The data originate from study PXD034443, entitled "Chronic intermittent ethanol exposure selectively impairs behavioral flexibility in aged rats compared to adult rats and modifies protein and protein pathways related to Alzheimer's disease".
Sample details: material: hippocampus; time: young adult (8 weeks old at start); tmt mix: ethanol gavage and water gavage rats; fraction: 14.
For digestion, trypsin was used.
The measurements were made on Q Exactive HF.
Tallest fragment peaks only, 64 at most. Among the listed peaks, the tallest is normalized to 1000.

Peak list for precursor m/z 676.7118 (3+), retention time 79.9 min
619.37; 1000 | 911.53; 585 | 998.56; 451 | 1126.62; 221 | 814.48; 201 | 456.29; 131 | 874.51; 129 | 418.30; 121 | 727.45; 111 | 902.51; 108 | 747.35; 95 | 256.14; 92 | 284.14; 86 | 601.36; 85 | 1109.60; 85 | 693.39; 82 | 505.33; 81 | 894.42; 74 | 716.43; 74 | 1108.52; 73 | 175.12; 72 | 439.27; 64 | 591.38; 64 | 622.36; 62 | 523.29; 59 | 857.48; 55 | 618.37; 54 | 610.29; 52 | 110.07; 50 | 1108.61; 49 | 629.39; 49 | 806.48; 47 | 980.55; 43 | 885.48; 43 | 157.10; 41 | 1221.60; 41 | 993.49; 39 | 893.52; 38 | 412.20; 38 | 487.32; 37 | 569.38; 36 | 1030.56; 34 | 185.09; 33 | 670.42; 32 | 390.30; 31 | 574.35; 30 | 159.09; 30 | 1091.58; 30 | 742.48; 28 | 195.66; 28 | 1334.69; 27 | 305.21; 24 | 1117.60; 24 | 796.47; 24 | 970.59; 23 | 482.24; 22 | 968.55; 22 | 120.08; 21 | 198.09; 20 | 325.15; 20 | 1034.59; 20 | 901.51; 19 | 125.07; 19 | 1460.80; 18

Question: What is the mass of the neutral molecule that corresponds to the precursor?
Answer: It is 2027.114 Da, since (m/z − 1.00728) × 3 gives that value.

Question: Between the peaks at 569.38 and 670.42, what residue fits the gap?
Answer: The gap comes to 101.04. The residue that fits is threonine (T), residue mass 101.05.

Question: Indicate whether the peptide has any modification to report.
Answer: Yes (a TMTpro tag on the N-terminus).

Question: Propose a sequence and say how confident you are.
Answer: (tmtpro)-ISNPWQSPSGTLPALR [99%]

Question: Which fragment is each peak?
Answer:
  157.10 int SP-CO
  159.09 Imm-W
  175.12 y1
  185.09 int SP
  256.14 int PW-CO
  284.14 int PW
  305.21 intact tag
  390.30 a1
  412.20 int PWQ
  418.30 b1
  439.27 y4-NH3
  456.29 y4
  487.32 b2-H2O
  505.33 b2
  569.38 y5
  591.38 a3
  601.36 b3-H2O
  619.37 b3
  670.42 y6
  716.43 b4
  727.45 y7
  796.47 y8-H2O
  814.48 y8
  874.51 a5
  885.48 b5-NH3
  893.52 y9-H2O
  902.51 b5
  911.53 y9
  980.55 y10-H2O
  998.56 y10
  1030.56 b6
  1108.61 y11-H2O
  1109.60 y11-NH3
  1117.60 b7
  1126.62 y11

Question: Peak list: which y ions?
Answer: y1, y4, y5, y6, y7, y8, y9, y10 and y11.